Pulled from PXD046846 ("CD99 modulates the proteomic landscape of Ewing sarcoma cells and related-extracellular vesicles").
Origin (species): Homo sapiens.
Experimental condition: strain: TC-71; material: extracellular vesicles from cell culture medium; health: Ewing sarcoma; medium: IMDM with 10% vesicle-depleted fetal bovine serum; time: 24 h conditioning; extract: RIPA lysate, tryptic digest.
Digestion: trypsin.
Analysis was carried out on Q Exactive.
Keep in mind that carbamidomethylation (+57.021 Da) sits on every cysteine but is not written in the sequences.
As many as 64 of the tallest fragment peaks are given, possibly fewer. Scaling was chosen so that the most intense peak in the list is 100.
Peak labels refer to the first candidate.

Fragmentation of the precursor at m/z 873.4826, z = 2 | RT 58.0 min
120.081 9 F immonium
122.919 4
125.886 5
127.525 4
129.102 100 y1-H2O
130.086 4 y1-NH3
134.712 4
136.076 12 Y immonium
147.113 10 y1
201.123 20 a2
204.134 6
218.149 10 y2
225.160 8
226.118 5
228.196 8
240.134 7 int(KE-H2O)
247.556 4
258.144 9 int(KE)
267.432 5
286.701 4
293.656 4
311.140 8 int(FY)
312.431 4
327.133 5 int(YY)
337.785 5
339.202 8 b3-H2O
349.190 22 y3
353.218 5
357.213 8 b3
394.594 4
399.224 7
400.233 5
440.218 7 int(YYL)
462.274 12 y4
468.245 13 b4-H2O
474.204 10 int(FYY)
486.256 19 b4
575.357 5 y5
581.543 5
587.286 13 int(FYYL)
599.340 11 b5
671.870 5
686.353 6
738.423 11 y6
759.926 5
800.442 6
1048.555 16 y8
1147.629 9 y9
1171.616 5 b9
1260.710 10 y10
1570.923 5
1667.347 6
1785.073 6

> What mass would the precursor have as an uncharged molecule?
The neutral mass is 1744.951 Da, from (m/z − 1.00728) × 2.

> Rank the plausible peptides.
DLKELVFYYLIMAK (confidence 0.99)

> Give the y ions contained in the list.
y1, y2, y3, y4, y5, y6, y8, y9 and y10.

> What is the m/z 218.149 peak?
The m/z 218.149 peak is y2, meaning the last 2 residues (AK), charge 1+.

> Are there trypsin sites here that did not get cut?
It contains 1, located after K3.

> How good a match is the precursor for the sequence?
Error +1.9 ppm vs. calculated m/z 873.4810.